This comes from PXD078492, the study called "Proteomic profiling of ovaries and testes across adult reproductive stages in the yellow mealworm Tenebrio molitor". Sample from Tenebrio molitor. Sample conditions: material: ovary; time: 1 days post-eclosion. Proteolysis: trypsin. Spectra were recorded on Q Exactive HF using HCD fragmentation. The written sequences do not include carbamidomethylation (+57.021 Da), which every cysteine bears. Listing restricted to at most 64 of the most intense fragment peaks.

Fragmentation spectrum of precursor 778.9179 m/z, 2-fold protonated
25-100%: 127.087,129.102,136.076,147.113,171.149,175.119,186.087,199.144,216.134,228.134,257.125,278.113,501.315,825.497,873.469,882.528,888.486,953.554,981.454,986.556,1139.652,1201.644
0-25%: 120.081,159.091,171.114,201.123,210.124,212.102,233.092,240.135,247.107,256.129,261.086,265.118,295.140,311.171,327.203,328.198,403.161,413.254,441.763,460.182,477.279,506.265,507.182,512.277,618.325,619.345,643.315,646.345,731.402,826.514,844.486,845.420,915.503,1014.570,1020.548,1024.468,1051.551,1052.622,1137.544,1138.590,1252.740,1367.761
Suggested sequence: ANAVSQLGGIQELEK, 99%
Modifications: none; Chemical formula: C66H113N19O24; Monoisotopic mass: 1555.8206 Da; Share of listed intensity explained: 20%; Bonds covered: 7 of 14; Species: Tenebrio molitor; Observed mass: 1555.821 Da; Order not fixed by the main ion series: A1-N2, S5-Q6, G8-I10, Q11-E14
Fragment ions: y1-18 (129.102) | y1 (147.113) | b2 (186.087) | b3 (257.125) | y5 (646.345) | y8 (873.469) | y9 (986.556) | y11 (1201.644)